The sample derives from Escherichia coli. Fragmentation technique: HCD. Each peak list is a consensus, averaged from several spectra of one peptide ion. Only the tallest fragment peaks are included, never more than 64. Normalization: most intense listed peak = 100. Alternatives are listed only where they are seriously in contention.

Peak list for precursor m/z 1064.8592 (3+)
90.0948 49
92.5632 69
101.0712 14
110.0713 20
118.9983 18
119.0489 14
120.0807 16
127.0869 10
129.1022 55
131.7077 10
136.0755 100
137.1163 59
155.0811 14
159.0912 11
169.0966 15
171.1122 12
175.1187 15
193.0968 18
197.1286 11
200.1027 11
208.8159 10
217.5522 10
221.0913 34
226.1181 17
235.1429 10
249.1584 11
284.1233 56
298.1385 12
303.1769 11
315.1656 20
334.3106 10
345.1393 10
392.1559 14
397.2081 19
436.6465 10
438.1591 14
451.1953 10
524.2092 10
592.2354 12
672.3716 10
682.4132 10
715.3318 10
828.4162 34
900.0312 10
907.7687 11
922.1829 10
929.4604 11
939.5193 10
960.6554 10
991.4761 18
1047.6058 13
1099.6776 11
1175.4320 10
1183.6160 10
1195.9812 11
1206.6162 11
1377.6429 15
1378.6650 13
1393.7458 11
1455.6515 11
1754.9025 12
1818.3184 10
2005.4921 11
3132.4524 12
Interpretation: Q(pyro)PNDPGEITNEVTPIKVGDTLYLCTAHQR (90%)
Modifications: cyclisation to pyroglutamate on Q1
Elemental formula: C138H218N38O47S
Matched intensity: 31%
Backbone bonds with an ion: 8 of 28
Protein's organism: Escherichia coli
Residues the ladder does not order: Q1-D4, P5-G6, E7-V17, G18-L21, C24-H27
Peak assignments:
| m/z | ion |
|---|---|
| 101.0712 | Q immonium |
| 110.0713 | H immonium |
| 136.0755 | Y immonium |
| 175.1187 | y1 |
| 284.1233 | PGE internal |
| 303.1769 | y2 |
| 345.1393 | TNE internal |
| 397.2081 | PGEI internal |
| 438.1591 | b4 |
| 592.2354 | b6 |
| 715.3318 | y6 |
| 828.4162 | y7 |
| 991.4761 | y8 |
| 1377.6429 | y12 |
| 1378.6650 | y12 isotope |